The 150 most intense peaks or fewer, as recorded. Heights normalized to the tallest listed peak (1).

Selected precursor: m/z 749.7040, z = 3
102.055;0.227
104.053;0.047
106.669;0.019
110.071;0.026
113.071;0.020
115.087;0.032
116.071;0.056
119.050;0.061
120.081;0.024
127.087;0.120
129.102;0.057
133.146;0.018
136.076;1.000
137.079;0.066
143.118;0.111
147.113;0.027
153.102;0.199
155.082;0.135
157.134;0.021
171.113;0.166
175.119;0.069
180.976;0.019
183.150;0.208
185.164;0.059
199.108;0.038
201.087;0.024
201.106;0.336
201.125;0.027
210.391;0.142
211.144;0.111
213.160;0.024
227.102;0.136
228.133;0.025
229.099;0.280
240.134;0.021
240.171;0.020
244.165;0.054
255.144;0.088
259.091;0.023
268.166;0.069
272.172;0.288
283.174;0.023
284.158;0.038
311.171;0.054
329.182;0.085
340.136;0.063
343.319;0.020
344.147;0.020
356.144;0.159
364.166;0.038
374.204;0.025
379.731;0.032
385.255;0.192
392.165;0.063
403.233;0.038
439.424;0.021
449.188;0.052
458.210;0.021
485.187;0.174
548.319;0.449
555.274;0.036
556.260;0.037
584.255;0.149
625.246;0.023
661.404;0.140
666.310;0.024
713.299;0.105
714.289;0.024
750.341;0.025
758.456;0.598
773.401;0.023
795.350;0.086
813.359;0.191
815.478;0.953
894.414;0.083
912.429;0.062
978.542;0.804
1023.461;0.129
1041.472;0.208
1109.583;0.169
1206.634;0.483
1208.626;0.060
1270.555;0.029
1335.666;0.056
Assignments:
- y1+, 175.12
- y2+, 272.17
- y3+, 385.26
- y4+, 548.32
- y5+, 661.40
- y6+, 758.46
- y6++, 379.73
- y7+, 815.48
- y8+, 978.54
- y9+, 1109.58
- y10+, 1206.63
- y11+, 1335.67
- b2+, 171.11
- b3+, 228.13
- b4+, 329.18
- b6+, 555.27
- b8+, 813.36
- b9+, 912.43
- b10+, 1041.47
- y2-NH3+, 255.14
- b2-H2O+, 153.10
- b4-H2O+, 311.17
- b7-H2O+, 666.31
- b8-H2O+, 795.35
- b9-H2O+, 894.41
- b10-H2O+, 1023.46
- a2+, 143.12
- int GP-CO, 127.09
- int GP, 155.08
- int PL-CO, 183.15
- int TP, 199.11
- int PM-CO, 201.11
- int PL, 211.14
- int PE, 227.10
- int PM, 229.10
- int EE, 259.09
- int GPL, 268.17
- int PEE, 356.14
- int PMY, 392.17
- int PMYG, 449.19
- int PEEE, 485.19
- int PEEEV, 584.26
- int PEEEVE, 713.30
- Imm-E, 102.06
- Imm-M, 104.05
- Imm-Y, 136.08
- Imm-Y iso1, 137.08
Candidates, best first: {"VAGTPEEEVEPMYGPLYLPR": "99%"}
Modified residues: none | Calculated monoisotopic mass: 2246.0929 Da | Share of listed intensity explained: 88% | Backbone bonds with an ion: 16 of 19 | Protein: Sulfite reductase [NADPH] hemoprotein beta-component (cysI, O32213) | Residues: 195-214 | Order not shown by the fragments: V1-A2, P5-E6

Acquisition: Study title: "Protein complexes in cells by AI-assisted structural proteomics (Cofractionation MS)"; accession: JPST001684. The sample material stems from Bacillus subtilis subsp. subtilis str. 168. Recorded for this sample: strain: 168. The protein sample was treated with trypsin for digestion. The peptides were measured on Q Exactive.